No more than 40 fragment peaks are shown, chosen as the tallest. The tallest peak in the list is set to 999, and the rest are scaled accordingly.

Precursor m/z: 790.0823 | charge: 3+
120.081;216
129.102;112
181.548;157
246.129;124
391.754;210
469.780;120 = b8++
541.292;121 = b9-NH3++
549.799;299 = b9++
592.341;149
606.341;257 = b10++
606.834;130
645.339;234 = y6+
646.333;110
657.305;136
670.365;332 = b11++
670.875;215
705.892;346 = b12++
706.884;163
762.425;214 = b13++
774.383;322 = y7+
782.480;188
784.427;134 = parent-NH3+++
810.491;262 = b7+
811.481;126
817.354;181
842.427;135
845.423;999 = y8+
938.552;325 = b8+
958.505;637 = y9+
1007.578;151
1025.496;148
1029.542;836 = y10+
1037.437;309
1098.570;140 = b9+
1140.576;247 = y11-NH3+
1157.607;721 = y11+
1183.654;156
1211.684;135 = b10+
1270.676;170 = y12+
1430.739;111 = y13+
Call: IKRDSPIQC(cam)IQAIAENRADAV (90%)
Modified residues: carbamidomethylation on C9 | Formula: C99H170N32O33S | Matched intensity: 69% | Bonds covered: 9 of 20 | Organism: Homo sapiens | Measured neutral mass: 2367.225 Da

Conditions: Species sampled: Homo sapiens. The sample: material: tear fluid; extract: endogenous peptides (10 kDa filtrate). A protease was not used on the sample before the peptides were measured. Which instrument and fragmentation? Orbitrap Eclipse and HCD.